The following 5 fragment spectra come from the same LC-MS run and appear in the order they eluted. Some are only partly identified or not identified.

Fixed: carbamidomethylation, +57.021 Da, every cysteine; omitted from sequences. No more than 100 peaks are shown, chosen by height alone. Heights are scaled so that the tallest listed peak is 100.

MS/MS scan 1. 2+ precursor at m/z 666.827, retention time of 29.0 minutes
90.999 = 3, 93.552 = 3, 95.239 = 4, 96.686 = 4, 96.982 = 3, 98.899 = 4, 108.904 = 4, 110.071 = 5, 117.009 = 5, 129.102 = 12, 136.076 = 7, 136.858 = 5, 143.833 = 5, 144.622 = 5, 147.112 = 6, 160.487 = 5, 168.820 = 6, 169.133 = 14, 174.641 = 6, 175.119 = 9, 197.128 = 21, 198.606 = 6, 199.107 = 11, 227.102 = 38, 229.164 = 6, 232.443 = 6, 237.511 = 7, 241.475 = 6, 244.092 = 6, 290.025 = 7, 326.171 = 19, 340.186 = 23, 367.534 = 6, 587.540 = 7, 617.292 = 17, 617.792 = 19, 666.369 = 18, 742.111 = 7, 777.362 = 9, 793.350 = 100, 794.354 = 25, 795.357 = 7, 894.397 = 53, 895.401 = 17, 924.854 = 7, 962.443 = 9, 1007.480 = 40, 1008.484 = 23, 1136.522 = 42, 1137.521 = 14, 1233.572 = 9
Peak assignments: y1 (175.119), y6 (793.350), y7 (894.397), y8 (1007.480), y9 (1136.522), y10 (1233.572), y10^2+ (617.292), b2 (197.128), b3 (326.171), a2 (169.133), internal PE-CO (199.107), internal PE (227.102), internal PEI (340.186), y10^2+ isotope (617.792), y6 isotope (794.354), y6 2nd isotope (795.357), y7 isotope (895.401), y8 isotope (1008.484), y9 isotope (1137.521)
Ranked matches:
* VPEITP[Oxidation]TQEM[Oxidation]R, moderate

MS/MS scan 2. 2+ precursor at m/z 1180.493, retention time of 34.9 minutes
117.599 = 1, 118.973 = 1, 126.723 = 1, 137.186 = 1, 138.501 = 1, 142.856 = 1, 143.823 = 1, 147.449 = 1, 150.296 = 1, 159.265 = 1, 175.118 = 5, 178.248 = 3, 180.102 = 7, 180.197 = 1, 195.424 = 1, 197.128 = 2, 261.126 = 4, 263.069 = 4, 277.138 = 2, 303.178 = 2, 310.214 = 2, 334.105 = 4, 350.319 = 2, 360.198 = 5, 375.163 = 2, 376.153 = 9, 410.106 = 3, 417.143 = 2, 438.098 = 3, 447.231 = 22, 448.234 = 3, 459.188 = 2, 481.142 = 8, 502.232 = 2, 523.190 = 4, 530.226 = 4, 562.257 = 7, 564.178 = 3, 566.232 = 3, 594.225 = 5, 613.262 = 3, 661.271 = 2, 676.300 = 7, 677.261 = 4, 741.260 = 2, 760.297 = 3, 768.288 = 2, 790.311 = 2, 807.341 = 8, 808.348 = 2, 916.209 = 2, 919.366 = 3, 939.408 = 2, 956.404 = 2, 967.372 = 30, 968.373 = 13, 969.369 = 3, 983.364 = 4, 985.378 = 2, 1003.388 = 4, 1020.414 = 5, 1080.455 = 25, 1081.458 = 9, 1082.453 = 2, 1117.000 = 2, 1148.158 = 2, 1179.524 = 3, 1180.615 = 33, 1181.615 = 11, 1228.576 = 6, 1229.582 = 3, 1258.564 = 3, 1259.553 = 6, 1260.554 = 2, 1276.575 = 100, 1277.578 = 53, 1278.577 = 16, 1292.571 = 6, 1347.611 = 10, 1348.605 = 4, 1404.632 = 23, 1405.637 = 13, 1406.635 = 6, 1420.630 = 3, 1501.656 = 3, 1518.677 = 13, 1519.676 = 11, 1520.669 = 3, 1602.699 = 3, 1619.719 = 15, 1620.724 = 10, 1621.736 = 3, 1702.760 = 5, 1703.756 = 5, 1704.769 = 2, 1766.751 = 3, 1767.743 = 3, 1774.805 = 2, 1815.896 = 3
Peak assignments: y1 (175.118), y3 (303.178), y4 (360.198), y5 (447.231), y6 (562.257), y7 (676.300), y8 (807.341), y9 (967.372), y10 (1080.455), y12 (1276.575), y13 (1347.611), y14 (1404.632), y15 (1518.677), y16 (1619.719), y17 (1766.751), b4 (523.190), b5 (594.225), b6 (741.260), y8-NH3 (790.311), y12-H2O (1258.564), y12-NH3 (1259.553), y15-NH3 (1501.656), y16-NH3 (1602.699), y17-CH4SO (1702.760), b6-CH4SO (677.261), b10-CH4SO (1020.414), a5 (566.232), internal PV (197.128), internal PVI (310.214), internal MDM[Dioxidation] (410.106), internal MDM[Dioxidation]A (481.142), y5 isotope (448.234), y8 isotope (808.348), y9 isotope (968.373), y9 2nd isotope (969.369), y10 isotope (1081.458), y10 2nd isotope (1082.453), y12-NH3 isotope (1260.554), y12 isotope (1277.578), y12 2nd isotope (1278.577), y13 isotope (1348.605), y14 isotope (1405.637), y14 2nd isotope (1406.635), y15 isotope (1519.676), y15 2nd isotope (1520.669), y16 isotope (1620.724), y16 2nd isotope (1621.736), y17-CH4SO isotope (1703.756), y17-CH4SO 2nd isotope (1704.769), y17 isotope (1767.743)
Ranked matches:
* IMDM[Dioxidation]AM[Oxidation]TNGAPVICMNDSGGAR, weak
* IM[Dioxidation]DMAM[Oxidation]TNGAPVICMNDSGGAR, very weak

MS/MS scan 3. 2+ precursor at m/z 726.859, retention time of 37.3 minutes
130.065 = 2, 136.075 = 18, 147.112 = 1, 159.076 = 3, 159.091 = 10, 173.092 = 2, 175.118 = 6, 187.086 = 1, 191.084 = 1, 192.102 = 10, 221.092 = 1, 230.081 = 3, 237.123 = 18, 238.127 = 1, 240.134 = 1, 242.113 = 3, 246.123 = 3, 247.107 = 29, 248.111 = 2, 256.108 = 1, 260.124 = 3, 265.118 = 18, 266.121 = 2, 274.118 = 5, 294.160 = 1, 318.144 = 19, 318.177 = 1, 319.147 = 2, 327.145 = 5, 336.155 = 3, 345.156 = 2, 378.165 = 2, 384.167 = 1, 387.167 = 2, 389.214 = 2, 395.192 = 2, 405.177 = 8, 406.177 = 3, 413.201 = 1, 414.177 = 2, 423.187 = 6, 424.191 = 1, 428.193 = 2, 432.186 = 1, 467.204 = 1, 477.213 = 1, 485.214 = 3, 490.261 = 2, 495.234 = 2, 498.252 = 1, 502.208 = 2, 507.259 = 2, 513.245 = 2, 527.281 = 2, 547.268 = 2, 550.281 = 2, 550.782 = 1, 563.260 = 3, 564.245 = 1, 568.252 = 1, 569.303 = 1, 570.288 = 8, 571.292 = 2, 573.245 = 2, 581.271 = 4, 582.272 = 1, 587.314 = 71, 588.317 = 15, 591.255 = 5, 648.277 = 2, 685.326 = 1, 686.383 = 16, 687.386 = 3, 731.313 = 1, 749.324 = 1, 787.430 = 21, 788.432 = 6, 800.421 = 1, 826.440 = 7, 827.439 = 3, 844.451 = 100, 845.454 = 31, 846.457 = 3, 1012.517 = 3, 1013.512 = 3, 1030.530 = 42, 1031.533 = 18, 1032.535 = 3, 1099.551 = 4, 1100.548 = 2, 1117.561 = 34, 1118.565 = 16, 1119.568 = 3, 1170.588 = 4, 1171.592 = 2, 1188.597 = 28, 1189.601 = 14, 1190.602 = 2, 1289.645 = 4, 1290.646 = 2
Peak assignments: y1 (175.118), y2 (318.177), y3 (389.214), y4 (490.261), y5 (587.314), y6 (686.383), y7 (787.430), y8 (844.451), y9 (1030.530), y10 (1117.561), y11 (1188.597), y12 (1289.645), b2 (265.118), b3 (336.155), b4 (423.187), y5-H2O (569.303), y5-NH3 (570.288), y8-H2O (826.440), y9-H2O (1012.517), y9-NH3^2+ (507.259), y10-H2O (1099.551), y10-H2O^2+ (550.281), y11-H2O (1170.588), b2-H2O (247.107), b3-H2O (318.144), b4-H2O (405.177), b5-H2O (591.255), b6-H2O (648.277), b7-H2O (749.324), a2 (237.123), a4 (395.192), internal AS (159.076), internal TA (173.092), internal TAS-H2O (242.113), internal SW-CO (246.123), internal SW-H2O (256.108), internal TAS (260.124), internal SW (274.118), internal ASW-H2O (327.145), internal ASW (345.156), internal PTAE[Methyl] (413.201), internal SWGT (432.186), immonium Y (136.075), immonium W (159.091), a2 isotope (238.127), b2-H2O isotope (248.111), b2 isotope (266.121), b3-H2O isotope (319.147), b4-H2O isotope (406.177), b4 isotope (424.191), y10-H2O^2+ isotope (550.782), y5-NH3 isotope (571.292), y5 isotope (588.317), y6 isotope (687.386), y7 isotope (788.432), y8-H2O isotope (827.439), y8 isotope (845.454), y8 2nd isotope (846.457), y9-H2O isotope (1013.512), y9 isotope (1031.533), y9 2nd isotope (1032.535), y10-H2O isotope (1100.548), y10 isotope (1118.565), y10 2nd isotope (1119.568), y11-H2O isotope (1171.592), y11 isotope (1189.601), y11 2nd isotope (1190.602), y12 isotope (1290.646)
Ranked matches:
* YTASWGTVPTAE[Methyl]R, strong
From protein: Uncharacterized protein (CTM46_00960, A0A2D3LHS0)

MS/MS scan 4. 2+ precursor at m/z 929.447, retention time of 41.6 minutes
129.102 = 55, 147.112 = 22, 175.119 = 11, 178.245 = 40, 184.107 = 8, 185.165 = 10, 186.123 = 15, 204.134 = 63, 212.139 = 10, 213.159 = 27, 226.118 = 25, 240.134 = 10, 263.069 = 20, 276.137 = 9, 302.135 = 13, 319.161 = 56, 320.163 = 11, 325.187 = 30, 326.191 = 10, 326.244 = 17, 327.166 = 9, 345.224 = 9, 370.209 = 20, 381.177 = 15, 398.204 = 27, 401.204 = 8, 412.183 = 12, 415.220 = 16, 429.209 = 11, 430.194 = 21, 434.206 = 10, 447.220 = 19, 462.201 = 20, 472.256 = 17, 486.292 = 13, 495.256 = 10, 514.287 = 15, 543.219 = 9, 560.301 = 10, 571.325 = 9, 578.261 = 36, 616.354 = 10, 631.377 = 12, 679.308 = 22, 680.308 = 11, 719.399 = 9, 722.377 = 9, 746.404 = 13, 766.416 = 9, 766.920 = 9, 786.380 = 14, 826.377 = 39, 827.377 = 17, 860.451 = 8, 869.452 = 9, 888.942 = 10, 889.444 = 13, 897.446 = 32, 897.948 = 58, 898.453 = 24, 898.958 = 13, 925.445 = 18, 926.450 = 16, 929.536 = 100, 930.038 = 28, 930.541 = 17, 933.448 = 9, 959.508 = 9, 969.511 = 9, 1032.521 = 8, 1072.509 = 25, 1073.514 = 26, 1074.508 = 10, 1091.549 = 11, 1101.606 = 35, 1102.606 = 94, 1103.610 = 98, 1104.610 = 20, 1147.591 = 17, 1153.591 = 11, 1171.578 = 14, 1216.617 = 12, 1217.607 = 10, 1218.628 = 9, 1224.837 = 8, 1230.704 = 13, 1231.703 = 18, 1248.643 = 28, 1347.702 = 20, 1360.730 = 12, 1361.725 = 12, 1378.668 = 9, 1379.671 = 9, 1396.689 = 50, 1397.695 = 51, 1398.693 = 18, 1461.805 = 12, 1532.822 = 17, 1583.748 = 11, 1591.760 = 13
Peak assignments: y1 (147.112), y2 (204.134), y3 (319.161), y4 (447.220), y5 (578.261), y6 (679.308), y7 (826.377), y8 (925.445), y9 (1072.509), y10 (1171.578), y12 (1396.689), b2 (276.137), b4 (462.201), b7 (786.380), b8 (933.448), b9 (1032.521), y1-H2O (129.102), y2-H2O (186.123), y3-NH3 (302.135), y4-H2O (429.209), y4-NH3 (430.194), y12-NH3 (1379.671), b2-CH4SO (212.139), b3-CH4SO (327.166), b4-CH4SO (398.204), b5-CH4SO (495.256), b8-CH4SO (869.452), a4 (434.206), precursor-CH4SO^2+ (897.446), internal PQV (325.187), internal DAPQ (412.183), internal PQVF (472.256), internal PQVFV (571.325), y3 isotope (320.163), internal PQV isotope (326.191), y6 isotope (680.308), y7 isotope (827.377), precursor-CH4SO^2+ isotope (897.948), precursor-CH4SO^2+ 2nd isotope (898.453), precursor-CH4SO^2+ 3rd isotope (898.958), y8 isotope (926.450), y9 isotope (1073.514), y9 2nd isotope (1074.508), y12 isotope (1397.695), y12 2nd isotope (1398.693)
Ranked matches:
* KM[Oxidation]DAPQVFVFTMQN[Deamidated]GK, very strong

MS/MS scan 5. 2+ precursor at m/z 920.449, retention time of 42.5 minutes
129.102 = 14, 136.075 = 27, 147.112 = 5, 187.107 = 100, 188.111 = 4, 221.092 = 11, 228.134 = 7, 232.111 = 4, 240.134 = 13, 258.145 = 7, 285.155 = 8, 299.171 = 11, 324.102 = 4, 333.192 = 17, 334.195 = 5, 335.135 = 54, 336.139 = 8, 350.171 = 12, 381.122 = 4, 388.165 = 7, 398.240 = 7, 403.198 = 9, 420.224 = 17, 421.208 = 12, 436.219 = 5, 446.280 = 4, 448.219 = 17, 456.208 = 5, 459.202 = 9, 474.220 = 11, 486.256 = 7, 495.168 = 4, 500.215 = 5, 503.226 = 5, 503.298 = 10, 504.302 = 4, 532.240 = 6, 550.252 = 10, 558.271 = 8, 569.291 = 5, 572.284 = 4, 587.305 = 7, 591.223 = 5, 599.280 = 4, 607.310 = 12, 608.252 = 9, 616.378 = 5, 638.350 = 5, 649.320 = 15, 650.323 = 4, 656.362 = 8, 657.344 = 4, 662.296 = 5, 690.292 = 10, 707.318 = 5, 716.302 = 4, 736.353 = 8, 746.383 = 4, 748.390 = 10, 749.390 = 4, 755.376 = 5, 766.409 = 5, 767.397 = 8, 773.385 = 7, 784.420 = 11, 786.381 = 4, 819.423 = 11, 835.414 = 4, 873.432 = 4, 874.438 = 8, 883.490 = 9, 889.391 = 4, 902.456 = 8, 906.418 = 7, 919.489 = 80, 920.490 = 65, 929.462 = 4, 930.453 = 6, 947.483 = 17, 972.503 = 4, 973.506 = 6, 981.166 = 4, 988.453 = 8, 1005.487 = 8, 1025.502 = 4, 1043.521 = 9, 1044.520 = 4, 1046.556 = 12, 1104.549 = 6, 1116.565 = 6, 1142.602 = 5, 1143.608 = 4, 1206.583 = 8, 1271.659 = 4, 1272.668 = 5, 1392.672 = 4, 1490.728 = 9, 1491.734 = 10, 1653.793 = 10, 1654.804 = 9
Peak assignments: y2 (187.107), y3 (350.171), y5 (607.310), y6 (736.353), y7 (835.414), y12 (1392.672), b2 (221.092), b3 (335.135), b4 (448.219), b5 (608.252), b6 (707.318), b8 (906.418), b9 (1005.487), b10 (1104.549), b13 (1490.728), b14 (1653.793), y10-NH3 (1116.565), b5-NH3 (591.223), b6-NH3 (690.292), b8-NH3 (889.391), b9-NH3 (988.453), a4 (420.224), internal GNL (285.155), internal VQA (299.171), internal NLC (388.165), internal VQAV (398.240), internal KEY-H2O (403.198), internal KEY (421.208), internal CVQA (459.202), internal VEKE (486.256), internal EKEY (550.252), immonium Y (136.075), y2 isotope (188.111), b3 isotope (336.139), b13 isotope (1491.734), b14 isotope (1654.804)
Ranked matches:
* YGNLCVQAVVEKEYPA, very strong

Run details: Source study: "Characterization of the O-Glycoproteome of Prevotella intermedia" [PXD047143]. Source organism: Prevotella intermedia ATCC 25611 = DSM 20706. The sample: strain: ATCC 25611. The peptides come from proteins digested with trypsin. Spectrometer: Orbitrap Fusion Lumos.